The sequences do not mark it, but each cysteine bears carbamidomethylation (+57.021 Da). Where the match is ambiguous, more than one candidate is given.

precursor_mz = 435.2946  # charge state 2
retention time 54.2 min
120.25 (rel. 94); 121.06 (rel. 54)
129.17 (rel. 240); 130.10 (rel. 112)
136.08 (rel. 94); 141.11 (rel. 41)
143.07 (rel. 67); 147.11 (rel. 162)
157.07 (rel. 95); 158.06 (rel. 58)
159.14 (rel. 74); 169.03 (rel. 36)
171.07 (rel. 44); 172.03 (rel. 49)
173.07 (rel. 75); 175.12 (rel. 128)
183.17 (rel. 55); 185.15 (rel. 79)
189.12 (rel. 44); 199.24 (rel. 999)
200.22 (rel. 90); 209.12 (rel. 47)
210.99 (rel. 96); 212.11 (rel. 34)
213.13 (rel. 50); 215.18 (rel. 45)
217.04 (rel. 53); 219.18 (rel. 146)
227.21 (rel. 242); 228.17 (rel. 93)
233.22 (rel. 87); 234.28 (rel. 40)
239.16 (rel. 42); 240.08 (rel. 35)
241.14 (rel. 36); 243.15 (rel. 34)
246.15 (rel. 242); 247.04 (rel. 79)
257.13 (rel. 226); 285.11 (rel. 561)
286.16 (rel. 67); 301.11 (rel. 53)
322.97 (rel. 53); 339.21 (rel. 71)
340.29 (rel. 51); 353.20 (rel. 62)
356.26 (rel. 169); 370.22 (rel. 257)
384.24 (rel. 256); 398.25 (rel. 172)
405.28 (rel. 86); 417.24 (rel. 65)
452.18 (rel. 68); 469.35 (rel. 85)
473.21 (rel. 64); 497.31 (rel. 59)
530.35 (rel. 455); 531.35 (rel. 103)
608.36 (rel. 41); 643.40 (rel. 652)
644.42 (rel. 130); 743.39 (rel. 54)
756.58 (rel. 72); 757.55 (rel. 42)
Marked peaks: 147.11 = y1+ +K, 246.15 = y2+ +V, 530.35 = y6+, 643.40 = y7+ +I, 756.58 = y8+ +I, 227.21 = b2+ +LI, 340.29 = b3+ +I, 129.17 = y1-H2O+, 398.25 = y4-H2O+, 209.12 = b2-H2O+, 199.24 = a2+, 531.35 = y6+ iso1, 644.42 = y7+ iso1, 757.55 = y8+ iso1
Likeliest peptide: LIIGGGLVK
Assignment confidence: confident
Mods: none | Precursor error: +0.1 ppm | Cleavages seen: 5 of 8 | Precursor neutral mass: 868.575 Da | Stretches of unproven order: G4-L7

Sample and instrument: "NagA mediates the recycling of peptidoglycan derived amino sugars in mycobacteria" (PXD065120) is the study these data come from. This one is from Mycolicibacterium smegmatis. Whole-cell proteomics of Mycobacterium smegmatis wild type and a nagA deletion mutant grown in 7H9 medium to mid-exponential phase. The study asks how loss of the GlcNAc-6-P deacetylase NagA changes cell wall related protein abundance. Experimental condition: material: whole cells; medium: Middlebrook 7H9; time: mid-exponential phase (OD600 0.8); genotype: nagA deletion mutant. Cleavage enzyme: trypsin. The instrument used was Orbitrap Fusion. Fragment m/z values are accurate only to about 0.5.